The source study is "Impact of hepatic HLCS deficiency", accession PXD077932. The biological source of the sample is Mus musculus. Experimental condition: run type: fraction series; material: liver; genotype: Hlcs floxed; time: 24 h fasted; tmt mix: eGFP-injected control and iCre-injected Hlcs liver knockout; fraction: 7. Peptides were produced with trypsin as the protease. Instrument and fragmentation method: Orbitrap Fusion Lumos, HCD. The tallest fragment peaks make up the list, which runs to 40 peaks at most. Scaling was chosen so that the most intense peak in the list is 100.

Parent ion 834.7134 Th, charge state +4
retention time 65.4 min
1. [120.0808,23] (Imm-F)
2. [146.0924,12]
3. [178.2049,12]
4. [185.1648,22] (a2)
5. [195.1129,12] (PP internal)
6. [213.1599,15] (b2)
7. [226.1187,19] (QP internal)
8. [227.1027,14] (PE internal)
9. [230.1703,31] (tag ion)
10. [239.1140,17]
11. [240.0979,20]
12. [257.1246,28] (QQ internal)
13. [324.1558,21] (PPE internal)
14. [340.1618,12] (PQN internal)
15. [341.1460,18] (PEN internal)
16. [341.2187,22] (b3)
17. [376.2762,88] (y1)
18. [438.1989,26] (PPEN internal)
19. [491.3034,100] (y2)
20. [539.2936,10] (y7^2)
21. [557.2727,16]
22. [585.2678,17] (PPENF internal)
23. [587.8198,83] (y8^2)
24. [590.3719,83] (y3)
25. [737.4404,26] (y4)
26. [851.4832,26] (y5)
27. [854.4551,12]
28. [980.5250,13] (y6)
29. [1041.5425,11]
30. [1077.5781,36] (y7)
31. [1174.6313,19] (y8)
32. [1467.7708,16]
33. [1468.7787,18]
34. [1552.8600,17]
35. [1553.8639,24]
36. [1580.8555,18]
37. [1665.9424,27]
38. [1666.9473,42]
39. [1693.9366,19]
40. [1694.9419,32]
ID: LVQQPQNASTFINRPALGILPPENFVDK[+229.1629] (prob. 90%)
Mods: a TMT 6/10/11-plex tag on K28
Monoisotopic mass: 3334.8241 Da
Intensity explained: 71%
Bonds covered: 10 of 27
Protein match: 4-aminobutyrate aminotransferase, mitochondrial (Abat, P61922)
Residues: 115-142
Precursor neutral mass: 3334.824 Da